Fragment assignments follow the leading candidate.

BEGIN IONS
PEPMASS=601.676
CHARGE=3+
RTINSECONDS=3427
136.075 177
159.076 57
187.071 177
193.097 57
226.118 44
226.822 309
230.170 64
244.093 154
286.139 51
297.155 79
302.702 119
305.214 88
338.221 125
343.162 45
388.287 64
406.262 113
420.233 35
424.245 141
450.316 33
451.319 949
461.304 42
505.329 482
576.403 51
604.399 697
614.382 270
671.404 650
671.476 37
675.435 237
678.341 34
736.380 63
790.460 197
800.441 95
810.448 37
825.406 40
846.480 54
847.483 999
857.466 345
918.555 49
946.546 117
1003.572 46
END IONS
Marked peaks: 136.075 -> imm Y | 159.076 -> internal AD-CO | 187.071 -> internal AD | 244.093 -> internal ADG | 286.139 -> internal VAD | 305.214 -> cleaved tag | 343.162 -> internal VADG | 406.262 -> b(1) | 451.319 -> y(1) | 505.329 -> b(2) | 576.403 -> a(3) | 604.399 -> b(3) | 614.382 -> y(2) | 671.404 -> y(3) | 675.435 -> b(4) | 790.460 -> b(5) | 800.441 -> y(4) | 847.483 -> b(6) | 857.466 -> y(5) | 918.555 -> a(7) | 946.546 -> b(7) | 1003.572 -> b(8)
Top candidate: [+304.2071]-TVVADGVGQ[+0.9840]GYK[+304.2071]
Certainty: confident
Backbone bonds with an ion: 11 of 11 | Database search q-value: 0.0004 | Stretches of unproven order: none

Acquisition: Cleaved with trypsin. Instrument used: Orbitrap Fusion Lumos.